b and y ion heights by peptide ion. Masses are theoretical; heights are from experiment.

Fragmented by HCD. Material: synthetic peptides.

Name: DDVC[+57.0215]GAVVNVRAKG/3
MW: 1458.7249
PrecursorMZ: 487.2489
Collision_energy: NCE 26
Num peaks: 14
204.134 3 y2+
231.061 21 b2+
322.696 3 y6++
330.130 9 b3+
372.230 4 y7++
421.764 8 y8++
457.283 5 y9++
485.793 66 y10++
565.809 100 y11++
615.343 26 y12++
644.384 11 y6+
743.452 13 y7+
842.521 6 y8+
970.579 3 y10+

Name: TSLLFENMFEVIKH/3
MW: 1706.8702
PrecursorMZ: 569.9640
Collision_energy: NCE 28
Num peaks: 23
156.077 42 y1+
189.087 34 b2+
302.171 16 b3+
386.721 4 y6++
397.256 9 y3+
415.255 6 b4+
452.241 3 y7++
496.324 8 y4+
509.263 9 y8++
562.324 2 b5+
573.784 21 y9++
625.367 12 y5+
647.318 100 y10++
703.860 72 y11++
760.403 53 y12++
772.435 15 y6+
803.919 17 y13++
805.409 2 b7+
903.476 4 y7+
936.450 2 b8+
1017.519 9 y8+
1146.561 7 y9+
1293.630 5 y10+

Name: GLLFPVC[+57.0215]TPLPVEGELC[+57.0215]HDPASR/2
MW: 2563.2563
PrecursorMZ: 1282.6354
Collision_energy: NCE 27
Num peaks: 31
171.113 3 b2+
175.119 3 y1+
262.151 2 y2+
284.197 26 b3+
430.241 43 y4+
431.265 7 b4+
528.318 2 b5+
545.268 6 y5+
627.386 3 b6+
682.327 3 y6+
733.838 2 y13++
787.417 3 b7+
838.907 5 y15++
842.357 4 y7+
888.465 11 b8+
955.441 4 y8+
969.446 7 y17++
985.518 1 b9+
1067.506 100 y19++
1068.019 64 b19++
1098.602 8 b10+
1141.041 34 y20++
1141.505 32 y10+
1197.583 8 y21++
1270.548 5 y11+
1423.765 4 b13+
1466.669 25 y13+
1579.753 2 y14+
1676.806 29 y15+
1777.854 7 y16+
1937.884 5 y17+

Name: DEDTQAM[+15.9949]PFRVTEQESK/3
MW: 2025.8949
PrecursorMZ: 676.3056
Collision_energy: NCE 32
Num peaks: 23
147.113 29 y1+
234.145 67 y2+
245.077 92 b2+
360.104 40 b3+
363.187 12 y3+
461.151 20 b4+
488.757 6 y8++
491.246 13 y4+
562.291 4 y9++
610.817 100 y10++
620.289 15 y5+
660.247 5 b6+
684.335 40 y11++
719.853 88 y12++
721.336 10 y6+
783.883 43 y13++
820.405 8 y7+
834.406 51 y14++
891.920 68 y15++
976.506 3 y8+
1123.574 3 y9+
1220.627 31 y10+
1367.662 3 y11+

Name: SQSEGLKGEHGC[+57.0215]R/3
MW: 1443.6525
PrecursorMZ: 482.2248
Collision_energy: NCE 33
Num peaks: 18
175.119 10 y1+
216.098 37 b2+
265.119 6 y4++
303.130 4 b3+
335.150 2 y2+
358.151 6 y6++
392.171 17 y3+
422.198 23 y7++
478.740 7 y8++
507.251 33 y9++
529.230 17 y4+
571.772 15 y10++
615.288 100 y11++
658.273 5 y5+
715.294 45 y6+
843.389 14 y7+
956.473 2 y8+
1013.495 5 y9+

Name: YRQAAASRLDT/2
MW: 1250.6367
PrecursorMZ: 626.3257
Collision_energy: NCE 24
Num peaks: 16
120.066 1 y1+
235.092 2 y2+
320.172 5 b2+
452.741 5 b8++
509.283 4 b9++
519.267 1 b4+
544.794 1 y10++
566.797 100 b10++
590.305 2 b5+
591.310 1 y5+
661.342 2 b6+
662.347 2 y6+
733.384 1 y7+
748.374 1 b7+
804.421 3 y8+
932.480 7 y9+